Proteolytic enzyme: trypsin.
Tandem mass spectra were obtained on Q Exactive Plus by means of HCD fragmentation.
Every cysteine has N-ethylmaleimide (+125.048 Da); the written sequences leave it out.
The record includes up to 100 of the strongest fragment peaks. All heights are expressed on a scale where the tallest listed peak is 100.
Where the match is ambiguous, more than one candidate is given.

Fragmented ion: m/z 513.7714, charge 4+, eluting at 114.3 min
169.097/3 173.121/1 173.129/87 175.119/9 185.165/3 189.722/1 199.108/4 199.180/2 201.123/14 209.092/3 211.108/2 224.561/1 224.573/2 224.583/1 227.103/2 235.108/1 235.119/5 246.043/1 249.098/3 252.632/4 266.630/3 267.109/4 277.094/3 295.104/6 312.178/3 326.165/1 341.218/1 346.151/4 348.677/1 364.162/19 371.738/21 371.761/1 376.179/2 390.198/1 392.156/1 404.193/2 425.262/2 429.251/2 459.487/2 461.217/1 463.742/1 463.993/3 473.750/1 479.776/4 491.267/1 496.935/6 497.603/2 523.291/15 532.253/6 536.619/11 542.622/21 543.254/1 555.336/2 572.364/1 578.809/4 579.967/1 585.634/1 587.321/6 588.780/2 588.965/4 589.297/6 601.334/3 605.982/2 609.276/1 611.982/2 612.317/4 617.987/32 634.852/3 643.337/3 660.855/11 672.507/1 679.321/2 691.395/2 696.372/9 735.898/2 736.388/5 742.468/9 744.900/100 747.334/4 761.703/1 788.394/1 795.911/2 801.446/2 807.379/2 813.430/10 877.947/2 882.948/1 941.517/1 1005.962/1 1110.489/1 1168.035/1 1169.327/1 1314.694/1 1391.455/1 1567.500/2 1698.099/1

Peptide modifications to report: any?
None to report.

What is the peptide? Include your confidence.
SLPEHPAFQSTDGIGALRR (high, 99%)

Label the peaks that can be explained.
y14 2+ at 744.900, a2 at 173.129, y17 3+ at 617.987, y7 2+ at 371.738, y15 3+ at 542.622, int. PEH at 364.162, y10 2+ at 523.291, b2 at 201.123, y12 2+ at 660.855, y15 2+ at 813.430, y13 2+ at 696.372, y1 at 175.119, y7 at 742.468, y11 2+ at 587.321, y14 3+ at 496.935, int. PEHPA at 532.253, y14-NH3 2+ at 736.388, int. HP at 235.119, y11-NH3 2+ at 578.809, int. PEH-H2O at 346.151, int. EH at 267.109, int. PE-CO at 199.108, y9 2+ at 479.776, int. PA at 169.097, int. PE-H2O at 209.092, int. EH-H2O at 249.098, y5-NH3 at 555.336, int. PE at 227.103, y14-H2O 2+ at 735.898, y16 2+ at 877.947, int. PEHPAF at 679.321, y8 2+ at 429.251, y5 at 572.364, y16 3+ at 585.634, int. PEHP at 461.217, y9-NH3 at 941.517, y17 4+ at 463.742